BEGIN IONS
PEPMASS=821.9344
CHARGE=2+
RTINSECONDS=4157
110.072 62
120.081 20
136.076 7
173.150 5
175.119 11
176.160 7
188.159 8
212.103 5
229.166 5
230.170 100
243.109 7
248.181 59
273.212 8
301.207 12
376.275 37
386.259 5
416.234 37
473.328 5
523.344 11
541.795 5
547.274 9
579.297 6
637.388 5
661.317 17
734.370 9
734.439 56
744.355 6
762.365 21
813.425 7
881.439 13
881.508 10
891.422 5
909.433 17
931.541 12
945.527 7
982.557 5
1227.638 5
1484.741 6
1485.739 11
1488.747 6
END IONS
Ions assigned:
| m/z | ion |
|---|---|
| 376.28 | y1 +K(tmt) |
| 523.34 | y2 +F |
| 637.39 | y3 +N |
| 734.44 | y4 +P |
| 881.51 | y5 +F |
| 982.56 | y6 +T |
| 1227.64 | y8 +MN |
| 301.21 | b1 +(tmt)-A |
| 416.23 | b2 +D |
| 547.27 | b3 +M |
| 661.32 | b4 +N |
| 762.37 | b5 +T |
| 909.43 | b6 +F |
| 744.36 | b5-18 |
| 891.42 | b6-18 |
| 273.21 | a1 |
| 734.37 | a5 |
| 881.44 | a6 |
| 813.43 | precursor-17^2+ |
| 212.10 | int(PN) |
| 120.08 | immonium F |
| 230.17 | cleaved tag |
Possible peptides: {"(tmt)-ADMNTFPNFK(tmt)": "99%"}
Modifications: a TMT 6/10/11-plex tag on the N-terminus and a TMT 6/10/11-plex tag on K10 | Elemental formula: C69[13C]8H117N15[15N]2O20S | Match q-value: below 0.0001 | From protein: ATP synthase peripheral stalk subunit F6, mitochondrial (A0A9L0R3Z9) | Protein positions: 84-93 | Precursor neutral mass: 1641.854 Da

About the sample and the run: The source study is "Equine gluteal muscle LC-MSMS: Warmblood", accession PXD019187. The sample was taken from Equus caballus. Snap-frozen gluteal muscle in RIPA buffer; FASP trypsin digest; C18 desalting; TMT10 labelling, pooled; OFFGEL fractionation into 12 fractions; EASY-nLC 1200 C18 nano-LC; Q Exactive HF-X, top 20 HCD. Sample conditions: strain: Warmblood; material: gluteus medius muscle; mixed groups: myofibrillar myopathy and control horses in one TMT10 set; extract: RIPA buffer protein extract, tryptic peptides. The proteins were cleaved with trypsin.